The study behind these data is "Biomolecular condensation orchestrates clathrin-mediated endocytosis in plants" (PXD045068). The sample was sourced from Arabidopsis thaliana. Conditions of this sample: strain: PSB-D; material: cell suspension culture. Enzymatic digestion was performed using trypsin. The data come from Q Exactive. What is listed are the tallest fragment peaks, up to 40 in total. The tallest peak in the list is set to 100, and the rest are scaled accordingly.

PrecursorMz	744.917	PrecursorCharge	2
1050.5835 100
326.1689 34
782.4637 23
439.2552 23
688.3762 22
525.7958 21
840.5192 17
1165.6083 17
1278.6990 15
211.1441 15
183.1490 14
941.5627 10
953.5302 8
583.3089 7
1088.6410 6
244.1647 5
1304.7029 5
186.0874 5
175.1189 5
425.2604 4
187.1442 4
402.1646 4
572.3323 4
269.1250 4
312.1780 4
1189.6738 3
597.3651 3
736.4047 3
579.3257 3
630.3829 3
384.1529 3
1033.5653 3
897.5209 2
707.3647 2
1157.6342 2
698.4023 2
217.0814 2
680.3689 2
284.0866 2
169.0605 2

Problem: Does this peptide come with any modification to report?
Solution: None.

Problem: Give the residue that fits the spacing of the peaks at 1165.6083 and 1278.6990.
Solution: The interval measures 113.0907 and matches leucine or isoleucine (L/I), residue mass 113.0841.

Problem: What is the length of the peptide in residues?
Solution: The peptide has 13 residues.

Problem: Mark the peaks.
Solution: 175.1189 = y1, 312.1780 = y2, 425.2604 = y3, 572.3323 = y4, 782.4637 = y6, 953.5302 = y8, 1050.5835 = y9, 525.7958 = y9++, 1165.6083 = y10, 583.3089 = y10++, 1278.6990 = y11, 688.3762 = y12++, 211.1441 = b2, 439.2552 = b4, 707.3647 = b7, 1033.5653 = y9-NH3, 183.1490 = a2, 736.4047 = precursor-NH3++, 269.1250 = internal PGN, 326.1689 = internal PLD, 384.1529 = internal DPGN

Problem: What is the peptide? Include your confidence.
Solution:
1. LPLDPGNPLFLHR: 99%